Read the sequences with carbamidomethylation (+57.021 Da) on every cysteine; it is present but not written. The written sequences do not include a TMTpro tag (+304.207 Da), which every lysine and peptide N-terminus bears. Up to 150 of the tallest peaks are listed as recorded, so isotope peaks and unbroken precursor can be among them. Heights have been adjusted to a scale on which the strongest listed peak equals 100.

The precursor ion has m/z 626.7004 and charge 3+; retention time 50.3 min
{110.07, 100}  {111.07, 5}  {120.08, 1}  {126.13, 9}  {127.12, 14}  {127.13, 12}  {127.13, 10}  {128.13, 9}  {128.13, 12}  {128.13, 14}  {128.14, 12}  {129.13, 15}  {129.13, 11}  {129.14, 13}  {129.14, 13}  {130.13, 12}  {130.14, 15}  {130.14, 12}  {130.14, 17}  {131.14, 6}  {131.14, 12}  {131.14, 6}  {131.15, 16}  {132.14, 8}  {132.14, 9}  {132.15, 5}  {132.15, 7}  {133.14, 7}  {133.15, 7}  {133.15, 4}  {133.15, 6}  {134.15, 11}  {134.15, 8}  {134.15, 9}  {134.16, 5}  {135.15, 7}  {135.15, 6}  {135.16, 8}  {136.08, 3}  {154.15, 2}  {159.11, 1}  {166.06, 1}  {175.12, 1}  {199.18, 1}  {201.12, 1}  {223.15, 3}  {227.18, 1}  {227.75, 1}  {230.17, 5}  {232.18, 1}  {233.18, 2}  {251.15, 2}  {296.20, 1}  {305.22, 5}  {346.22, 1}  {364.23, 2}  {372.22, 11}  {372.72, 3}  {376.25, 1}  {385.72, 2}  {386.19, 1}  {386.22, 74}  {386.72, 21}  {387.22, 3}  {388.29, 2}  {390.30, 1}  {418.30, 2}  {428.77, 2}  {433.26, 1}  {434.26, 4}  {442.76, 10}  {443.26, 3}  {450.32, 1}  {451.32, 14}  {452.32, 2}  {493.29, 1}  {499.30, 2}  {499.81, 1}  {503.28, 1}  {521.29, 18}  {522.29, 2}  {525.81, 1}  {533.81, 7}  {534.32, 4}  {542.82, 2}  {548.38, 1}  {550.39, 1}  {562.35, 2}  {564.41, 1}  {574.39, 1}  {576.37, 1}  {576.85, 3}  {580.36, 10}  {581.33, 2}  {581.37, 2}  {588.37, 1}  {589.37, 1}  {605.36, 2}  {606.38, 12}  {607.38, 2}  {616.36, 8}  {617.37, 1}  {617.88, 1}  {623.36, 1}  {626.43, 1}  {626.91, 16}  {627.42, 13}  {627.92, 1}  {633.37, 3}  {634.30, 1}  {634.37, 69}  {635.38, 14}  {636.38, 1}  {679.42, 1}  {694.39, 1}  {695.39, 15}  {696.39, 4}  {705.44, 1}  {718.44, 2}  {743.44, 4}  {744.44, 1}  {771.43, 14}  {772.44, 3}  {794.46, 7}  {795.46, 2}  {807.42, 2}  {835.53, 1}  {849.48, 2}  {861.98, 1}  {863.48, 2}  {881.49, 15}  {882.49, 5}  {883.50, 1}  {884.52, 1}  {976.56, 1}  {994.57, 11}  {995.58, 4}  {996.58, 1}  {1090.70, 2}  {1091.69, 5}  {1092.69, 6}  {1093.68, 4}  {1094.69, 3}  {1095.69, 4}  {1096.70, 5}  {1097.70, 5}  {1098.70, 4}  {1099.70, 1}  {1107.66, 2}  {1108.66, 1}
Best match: ESIHILSVDEK
Confidence: very strong
Runners-up: none found
Modifications: only the fixed ones
Molecular formula: C71[13C]14H142N16[15N]4O26
Cleavages seen: 10 of 10
From protein: CWF19-like protein 2 (CWF19L2, Q2TBE0)
Position in protein: 483-493
Organism: Homo sapiens
Peak identities: 110.07 (immonium H), 111.07 (immonium H M+1), 126.13 (tag reporter), 127.12 (tag reporter), 127.13 (tag reporter), 127.13 (tag reporter), 128.13 (tag reporter), 128.13 (tag reporter), 128.13 (tag reporter), 128.14 (tag reporter), 129.13 (tag reporter), 129.13 (tag reporter), 129.14 (tag reporter), 129.14 (tag reporter), 130.13 (tag reporter), 130.14 (tag reporter), 130.14 (tag reporter), 130.14 (tag reporter), 131.14 (tag reporter), 131.14 (tag reporter), 131.14 (tag reporter), 131.15 (tag reporter), 132.14 (tag reporter), 132.14 (tag reporter), 132.15 (tag reporter), 132.15 (tag reporter), 133.14 (tag reporter), 133.15 (tag reporter), 133.15 (tag reporter), 133.15 (tag reporter), 134.15 (tag reporter), 134.15 (tag reporter), 134.15 (tag reporter), 134.16 (tag reporter), 135.15 (tag reporter), 135.15 (tag reporter), 135.16 (tag reporter), 199.18 (int. IL-CO), 201.12 (int. SI), 223.15 (int. IH-CO), 227.18 (int. IL), 251.15 (int. IH), 305.22 (cleaved tag), 386.22 (b4++), 386.72 (b4++ M+1), 387.22 (b4++ M+2), 434.26 (b1), 442.76 (b5++), 443.26 (b5++ M+1), 451.32 (y1), 452.32 (y1 M+1), 493.29 (a2), 499.30 (b6++), 499.81 (b6++ M+1), 503.28 (b2-H2O), 521.29 (b2), 522.29 (b2 M+1), 533.81 (b7-H2O++), 534.32 (b7-H2O++ M+1), 542.82 (b7++), 562.35 (y2-H2O), 580.36 (y2), 581.37 (y2 M+1), 606.38 (a3), 607.38 (a3 M+1), 616.36 (b3-H2O), 617.37 (b3-H2O M+1), 634.37 (b3), 635.38 (b3 M+1), 636.38 (b3 M+2), 695.39 (y3), 696.39 (y3 M+1), 743.44 (a4), 744.44 (a4 M+1), 771.43 (b4), 772.44 (b4 M+1), 794.46 (y4), 795.46 (y4 M+1), 863.48 (y5-H2O), 881.49 (y5), 882.49 (y5 M+1), 883.50 (y5 M+2), 884.52 (b5), 976.56 (y6-H2O), 994.57 (y6), 995.58 (y6 M+1), 996.58 (y6 M+2), 1107.66 (y7), 1108.66 (y7 M+1)

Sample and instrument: Species of origin: Homo sapiens. Proteins were cut into peptides with trypsin. The fragmentation method was HCD.